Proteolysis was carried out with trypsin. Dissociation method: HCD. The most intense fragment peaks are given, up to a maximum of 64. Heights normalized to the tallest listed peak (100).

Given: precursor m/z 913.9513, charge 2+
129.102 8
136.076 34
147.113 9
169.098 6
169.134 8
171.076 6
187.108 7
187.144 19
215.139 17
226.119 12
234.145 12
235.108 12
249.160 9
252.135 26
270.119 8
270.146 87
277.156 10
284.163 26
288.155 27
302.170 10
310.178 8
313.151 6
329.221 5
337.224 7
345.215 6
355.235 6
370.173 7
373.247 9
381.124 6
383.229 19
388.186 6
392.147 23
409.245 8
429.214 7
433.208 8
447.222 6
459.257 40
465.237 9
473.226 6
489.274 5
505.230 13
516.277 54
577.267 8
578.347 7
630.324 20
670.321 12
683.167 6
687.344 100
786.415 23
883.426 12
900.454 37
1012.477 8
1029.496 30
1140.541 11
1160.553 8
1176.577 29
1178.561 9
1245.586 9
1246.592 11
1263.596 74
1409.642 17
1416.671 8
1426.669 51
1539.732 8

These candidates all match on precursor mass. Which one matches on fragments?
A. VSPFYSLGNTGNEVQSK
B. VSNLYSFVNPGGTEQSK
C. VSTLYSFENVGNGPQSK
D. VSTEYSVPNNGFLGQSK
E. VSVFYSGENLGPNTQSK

Option C.

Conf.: almost certain, 99%
Interpreted peaks: 147.113 is y1; 234.145 is y2; 459.257 is y4; 516.277 is y5; 630.324 is y6; 687.344 is y7; 786.415 is y8; 900.454 is y9; 1029.496 is y10; 1176.577 is y11; 1263.596 is y12; 1426.669 is y13; 1539.732 is y14; 187.108 is b2; 288.155 is b3; 129.102 is y1-H2O; 670.321 is y7-NH3; 883.426 is y9-NH3; 1012.477 is y10-NH3; 1245.586 is y12-H2O; 1409.642 is y13-NH3; 169.098 is b2-H2O; 270.146 is b3-H2O; 383.229 is b4-H2O; 187.144 is TL-CO internal; 215.139 is TL internal; 226.119 is PQ internal; 235.108 is SF internal; 249.160 is LY-CO internal; 277.156 is LY internal; 284.163 is STL-H2O internal; 302.170 is STL internal; 313.151 is PQS internal; 370.173 is GPQS internal; 465.237 is STLY internal; 136.076 is immonium Y; 1246.592 is y12-H2O isotope